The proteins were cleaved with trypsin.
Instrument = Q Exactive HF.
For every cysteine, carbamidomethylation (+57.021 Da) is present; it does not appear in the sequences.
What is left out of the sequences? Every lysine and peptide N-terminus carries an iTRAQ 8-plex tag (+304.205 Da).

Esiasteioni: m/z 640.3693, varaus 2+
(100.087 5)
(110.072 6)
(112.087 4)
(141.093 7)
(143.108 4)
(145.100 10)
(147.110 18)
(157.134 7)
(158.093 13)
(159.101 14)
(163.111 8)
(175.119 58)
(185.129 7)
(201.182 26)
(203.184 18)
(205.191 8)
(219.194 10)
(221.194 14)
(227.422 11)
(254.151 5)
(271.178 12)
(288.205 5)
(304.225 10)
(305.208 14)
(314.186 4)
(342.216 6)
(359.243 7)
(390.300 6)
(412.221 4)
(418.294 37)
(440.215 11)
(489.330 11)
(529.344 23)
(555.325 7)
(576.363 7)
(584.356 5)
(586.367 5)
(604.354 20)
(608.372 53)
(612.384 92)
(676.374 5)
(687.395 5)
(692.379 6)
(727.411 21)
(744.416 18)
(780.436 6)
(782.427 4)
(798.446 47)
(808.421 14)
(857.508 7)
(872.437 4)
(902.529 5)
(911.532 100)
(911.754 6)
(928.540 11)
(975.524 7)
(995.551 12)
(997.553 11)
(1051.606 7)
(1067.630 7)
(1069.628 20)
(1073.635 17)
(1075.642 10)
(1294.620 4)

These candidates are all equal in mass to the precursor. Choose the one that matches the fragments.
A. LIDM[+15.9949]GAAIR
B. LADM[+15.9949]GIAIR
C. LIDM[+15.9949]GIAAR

LADM[+15.9949]GIAIR, choice B.

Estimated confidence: 0.99
Assigned peaks: y1 = 175.12, y2 = 288.21, y3 = 359.24, y5 = 529.34, y6 = 676.37, b1 = 418.29, b2 = 489.33, b3 = 604.35, b5 = 808.42, y1-NH3 = 158.09, y2-NH3 = 271.18, y3-NH3 = 342.22, y6-CH4SO = 612.38, y7-CH4SO = 727.41, y8-CH4SO = 798.45, b4-CH4SO = 687.40, b5-CH4SO = 744.42, b7-CH4SO = 928.54, a1 = 390.30, a3 = 576.36, parent-CH4SO^2 = 608.37, immonium R-NH3 = 112.09